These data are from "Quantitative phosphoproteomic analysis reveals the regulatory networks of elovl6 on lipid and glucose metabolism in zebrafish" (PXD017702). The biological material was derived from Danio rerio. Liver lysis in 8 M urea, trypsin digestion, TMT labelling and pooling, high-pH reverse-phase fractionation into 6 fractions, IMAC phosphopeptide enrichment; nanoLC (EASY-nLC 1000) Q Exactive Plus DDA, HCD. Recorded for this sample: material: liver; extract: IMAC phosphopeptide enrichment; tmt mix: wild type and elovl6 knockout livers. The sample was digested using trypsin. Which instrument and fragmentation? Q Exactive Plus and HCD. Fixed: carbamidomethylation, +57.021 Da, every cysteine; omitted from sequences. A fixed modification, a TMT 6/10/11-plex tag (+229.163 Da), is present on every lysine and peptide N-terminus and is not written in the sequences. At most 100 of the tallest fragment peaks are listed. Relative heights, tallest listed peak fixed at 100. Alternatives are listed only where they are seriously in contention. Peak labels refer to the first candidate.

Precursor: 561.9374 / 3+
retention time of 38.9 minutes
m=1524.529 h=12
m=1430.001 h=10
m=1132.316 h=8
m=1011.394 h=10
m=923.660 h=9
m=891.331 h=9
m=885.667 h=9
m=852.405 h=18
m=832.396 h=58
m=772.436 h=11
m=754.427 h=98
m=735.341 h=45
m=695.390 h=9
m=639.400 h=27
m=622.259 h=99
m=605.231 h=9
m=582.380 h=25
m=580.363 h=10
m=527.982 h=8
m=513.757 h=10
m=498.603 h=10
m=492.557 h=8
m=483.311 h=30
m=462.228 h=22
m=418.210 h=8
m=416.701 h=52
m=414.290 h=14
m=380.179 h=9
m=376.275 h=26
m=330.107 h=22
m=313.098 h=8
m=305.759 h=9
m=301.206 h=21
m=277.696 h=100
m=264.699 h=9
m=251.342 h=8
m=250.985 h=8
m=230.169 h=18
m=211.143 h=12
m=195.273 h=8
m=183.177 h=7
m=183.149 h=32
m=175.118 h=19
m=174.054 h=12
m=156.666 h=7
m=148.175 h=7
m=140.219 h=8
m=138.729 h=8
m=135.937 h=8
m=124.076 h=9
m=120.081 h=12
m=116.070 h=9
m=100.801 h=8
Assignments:
| m/z | ion |
|---|---|
| 175.118 | y1 |
| 462.228 | y4 |
| 622.259 | y5 |
| 735.341 | y6 |
| 832.396 | y7 |
| 416.701 | y7²⁺ |
| 301.206 | b1 |
| 414.290 | b2 |
| 852.405 | b6 |
| 605.231 | y5-NH3 |
| 483.311 | b3-H3PO4 |
| 582.380 | b4-H3PO4 |
| 639.400 | b5-H3PO4 |
| 754.427 | b6-H3PO4 |
| 183.149 | int PL-CO |
| 211.143 | int PL |
| 230.169 | intact tag |
Best hit: AIS(+79.97)VGDPLCEGTR (confidence 99%)
Monoisotopic mass: 1682.7902 Da | Precursor error: +0.1 ppm | Intensity explained: 58% | Observed mass: 1682.790 Da